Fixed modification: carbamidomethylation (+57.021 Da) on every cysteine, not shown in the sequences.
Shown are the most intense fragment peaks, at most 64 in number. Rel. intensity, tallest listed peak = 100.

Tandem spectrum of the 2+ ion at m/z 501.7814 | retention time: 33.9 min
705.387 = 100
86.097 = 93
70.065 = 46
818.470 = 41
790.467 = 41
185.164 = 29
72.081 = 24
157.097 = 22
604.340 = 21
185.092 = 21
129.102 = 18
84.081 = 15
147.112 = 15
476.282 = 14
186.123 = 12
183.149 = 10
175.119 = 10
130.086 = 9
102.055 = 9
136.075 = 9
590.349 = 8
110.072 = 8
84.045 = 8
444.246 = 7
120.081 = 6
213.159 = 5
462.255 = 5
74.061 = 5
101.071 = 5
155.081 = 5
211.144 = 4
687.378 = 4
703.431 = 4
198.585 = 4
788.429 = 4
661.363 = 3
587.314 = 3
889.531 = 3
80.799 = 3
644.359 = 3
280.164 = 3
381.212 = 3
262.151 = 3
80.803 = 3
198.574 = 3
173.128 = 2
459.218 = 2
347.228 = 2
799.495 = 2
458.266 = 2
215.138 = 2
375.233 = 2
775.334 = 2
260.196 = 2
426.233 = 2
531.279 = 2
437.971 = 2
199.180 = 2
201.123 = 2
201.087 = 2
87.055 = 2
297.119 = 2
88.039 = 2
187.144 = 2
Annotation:
ion	m/z
y1 +R	175.119
y2 +S	262.151
y3 +L	375.233
y4 +T	476.282
y5 +Q	604.340
y6 +T	705.387
y7 +I	818.470
y8 2+ +P	458.266
b2 +SP	185.092
y5-NH3	587.314
y6-H2O	687.378
b3-H2O	280.164
b4-H2O	381.212
a2	157.097
int LS-CO	173.128
int PI-CO	183.149
int IT-CO	187.144
int LS	201.123
int PI	211.144
int IT	215.138
int ITQT	444.246
imm. P	70.065
imm. T	74.061
imm. Q-NH3	84.045
imm. L/I	86.097
imm. Q	101.071
Best candidate: SPITQTLSR (confidence 0.99)
Modifications: none | Chemical formula: C42H75N13O15 | Theoretical neutral mass: 1001.5506 Da | Precursor error: -2.3 ppm | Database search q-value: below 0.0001 | Measured neutral mass: 1001.548 Da | Order not fixed by the main ion series: none
Probably co-isolated: LVSLKDSIK, charge 2, m/z 501.81; its peaks: y1 147.112, b2 213.159, y2 260.196, y3 347.228, y4 462.255, y5 590.349, y6 703.431, y7 790.467, y8 889.531

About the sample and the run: Taxonomy: Schistosoma mansoni. Recorded for this sample: material: esophageal fragment of adult worm; time: adult, 45 days after mouse infection. The sample was digested using trypsin. Acquisition was done on Q Exactive HF.